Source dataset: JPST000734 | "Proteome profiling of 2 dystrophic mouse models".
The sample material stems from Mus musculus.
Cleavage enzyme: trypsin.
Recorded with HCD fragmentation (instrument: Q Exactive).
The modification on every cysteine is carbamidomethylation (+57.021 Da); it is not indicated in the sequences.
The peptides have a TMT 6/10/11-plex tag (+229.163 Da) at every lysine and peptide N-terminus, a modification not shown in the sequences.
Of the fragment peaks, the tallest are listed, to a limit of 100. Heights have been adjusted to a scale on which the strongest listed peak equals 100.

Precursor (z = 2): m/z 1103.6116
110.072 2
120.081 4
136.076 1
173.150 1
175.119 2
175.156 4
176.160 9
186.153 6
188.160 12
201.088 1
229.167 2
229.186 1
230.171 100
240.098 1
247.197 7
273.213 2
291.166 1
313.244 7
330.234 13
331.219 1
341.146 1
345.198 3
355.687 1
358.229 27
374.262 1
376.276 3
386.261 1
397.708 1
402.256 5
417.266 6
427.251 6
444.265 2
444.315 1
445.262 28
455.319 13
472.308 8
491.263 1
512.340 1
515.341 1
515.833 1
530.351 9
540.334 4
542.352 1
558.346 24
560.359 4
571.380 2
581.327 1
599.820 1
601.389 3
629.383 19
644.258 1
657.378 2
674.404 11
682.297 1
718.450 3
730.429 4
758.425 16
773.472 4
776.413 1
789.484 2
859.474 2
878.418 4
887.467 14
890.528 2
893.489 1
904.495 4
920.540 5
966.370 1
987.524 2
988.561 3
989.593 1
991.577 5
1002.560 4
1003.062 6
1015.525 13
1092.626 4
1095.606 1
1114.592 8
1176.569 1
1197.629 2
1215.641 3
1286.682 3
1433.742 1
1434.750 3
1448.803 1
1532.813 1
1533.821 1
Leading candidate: QSLAEEQVTAFVNKPS
P(correct): 99%
Monoisotopic mass: 2205.2047 Da; Precursor mass error: +1.8 ppm; Matched intensity: 77%; Bond coverage: 14 of 15; Protein match: Junctophilin-1 (Jph1, Q9ET80); Location: 500-515; Organism: Mus musculus; Order not fixed by the main ion series: P15-S16
Fragment assignments:
m/z 230.171: whole tag
m/z 445.262: b_2
m/z 358.229: b_1
m/z 558.346: b_3
m/z 629.383: b_4
m/z 758.425: b_5
m/z 887.467: b_6
m/z 330.234: a_1
m/z 1015.525: b_7
m/z 455.319: KP internal
m/z 674.404: y_4
m/z 530.351: a_3
m/z 1114.592: b_8
m/z 472.308: NK internal
m/z 417.266: a_2
m/z 427.251: b_2-H2O
m/z 1003.062: b_14(2+)+i
m/z 920.540: y_6
m/z 991.577: y_7
m/z 730.429: a_5
m/z 773.472: y_5
m/z 540.334: b_3-H2O
m/z 560.359: y_3
m/z 1002.560: b_14(2+)
m/z 1092.626: y_8
m/z 120.081: imm. F
m/z 718.450: FVNK internal
m/z 1286.682: b_10
m/z 601.389: a_4
m/z 1215.641: b_9
m/z 987.524: a_7
m/z 657.378: y_4-NH3
m/z 571.380: VNK internal
m/z 1197.629: b_9-H2O
m/z 859.474: a_6
m/z 1433.742: b_11
m/z 201.088: AE internal
m/z 444.315: NK-CO internal
m/z 1533.821: b_12+i
m/z 1532.813: b_12
m/z 1448.803: y_11
m/z 542.352: y_3-H2O